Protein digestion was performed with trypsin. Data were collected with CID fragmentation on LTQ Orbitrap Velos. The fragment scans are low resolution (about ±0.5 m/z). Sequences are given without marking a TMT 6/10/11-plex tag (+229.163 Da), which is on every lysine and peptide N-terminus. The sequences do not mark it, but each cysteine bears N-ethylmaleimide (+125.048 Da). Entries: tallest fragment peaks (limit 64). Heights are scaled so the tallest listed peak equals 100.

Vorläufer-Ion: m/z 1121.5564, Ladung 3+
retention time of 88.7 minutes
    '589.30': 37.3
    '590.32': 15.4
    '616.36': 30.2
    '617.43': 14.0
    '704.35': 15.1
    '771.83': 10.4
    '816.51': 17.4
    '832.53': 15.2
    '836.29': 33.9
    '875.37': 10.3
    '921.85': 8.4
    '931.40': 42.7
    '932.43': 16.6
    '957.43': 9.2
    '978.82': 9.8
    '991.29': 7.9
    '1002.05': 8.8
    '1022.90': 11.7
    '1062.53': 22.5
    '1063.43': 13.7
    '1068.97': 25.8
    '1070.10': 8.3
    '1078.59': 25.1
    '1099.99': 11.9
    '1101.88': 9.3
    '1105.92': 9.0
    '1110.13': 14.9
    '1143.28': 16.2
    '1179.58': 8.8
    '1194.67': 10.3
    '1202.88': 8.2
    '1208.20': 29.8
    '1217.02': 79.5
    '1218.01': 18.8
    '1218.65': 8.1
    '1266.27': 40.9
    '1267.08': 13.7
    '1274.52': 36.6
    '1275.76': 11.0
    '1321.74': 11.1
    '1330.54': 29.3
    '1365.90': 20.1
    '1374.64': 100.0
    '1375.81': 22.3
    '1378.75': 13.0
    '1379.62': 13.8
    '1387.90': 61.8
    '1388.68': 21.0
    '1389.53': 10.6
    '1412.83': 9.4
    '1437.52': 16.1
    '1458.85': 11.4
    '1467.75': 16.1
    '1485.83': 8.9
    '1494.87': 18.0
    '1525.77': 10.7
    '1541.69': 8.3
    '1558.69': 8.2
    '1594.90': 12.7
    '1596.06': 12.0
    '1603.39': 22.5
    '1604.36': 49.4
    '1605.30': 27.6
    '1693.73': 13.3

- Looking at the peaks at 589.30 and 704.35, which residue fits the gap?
  Gap 115.05: aspartate (D), residue mass 115.03.

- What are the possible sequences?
  SIADAEDRCILEGNNCTFVQDVNK
Confidence in the match: 99%

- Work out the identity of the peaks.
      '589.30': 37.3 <y3>
    '590.32': 15.4 <y3+i>
    '616.36': 30.2 <b4>
    '617.43': 14.0 <b4+i>
    '704.35': 15.1 <y4>
    '771.83': 10.4 <unassigned>
    '816.51': 17.4 <b6>
    '832.53': 15.2 <y5>
    '836.29': 33.9 <b12^2>
    '875.37': 10.3 <unassigned>
    '921.85': 8.4 <unassigned>
    '931.40': 42.7 <b7>
    '932.43': 16.6 <b7+i>
    '957.43': 9.2 <unassigned>
    '978.82': 9.8 <b15^2 or y22^3>
    '991.29': 7.9 <unassigned>
    '1002.05': 8.8 <unassigned>
    '1022.90': 11.7 <unassigned>
    '1062.53': 22.5 <unassigned>
    '1063.43': 13.7 <unassigned>
    '1068.97': 25.8 <unassigned>
    '1070.10': 8.3 <unassigned>
    '1078.59': 25.1 <y7>
    '1099.99': 11.9 <unassigned>
    '1101.88': 9.3 <unassigned>
    '1105.92': 9.0 <unassigned>
    '1110.13': 14.9 <unassigned>
    '1143.28': 16.2 <b17^2>
    '1179.58': 8.8 <y8>
    '1194.67': 10.3 <unassigned>
    '1202.88': 8.2 <unassigned>
    '1208.20': 29.8 <unassigned>
    '1217.02': 79.5 <y17^2 or b18^2>
    '1218.01': 18.8 <unassigned>
    '1218.65': 8.1 <unassigned>
    '1266.27': 40.9 <b19^2>
    '1267.08': 13.7 <unassigned>
    '1274.52': 36.6 <y18^2>
    '1275.76': 11.0 <unassigned>
    '1321.74': 11.1 <unassigned>
    '1330.54': 29.3 <unassigned>
    '1365.90': 20.1 <unassigned>
    '1374.64': 100.0 <y20^2>
    '1375.81': 22.3 <unassigned>
    '1378.75': 13.0 <b21-H2O^2>
    '1379.62': 13.8 <unassigned>
    '1387.90': 61.8 <b21^2>
    '1388.68': 21.0 <unassigned>
    '1389.53': 10.6 <unassigned>
    '1412.83': 9.4 <unassigned>
    '1437.52': 16.1 <unassigned>
    '1458.85': 11.4 <unassigned>
    '1467.75': 16.1 <unassigned>
    '1485.83': 8.9 <unassigned>
    '1494.87': 18.0 <unassigned>
    '1525.77': 10.7 <unassigned>
    '1541.69': 8.3 <b11>
    '1558.69': 8.2 <unassigned>
    '1594.90': 12.7 <unassigned>
    '1596.06': 12.0 <unassigned>
    '1603.39': 22.5 <unassigned>
    '1604.36': 49.4 <unassigned>
    '1605.30': 27.6 <unassigned>
    '1693.73': 13.3 <unassigned>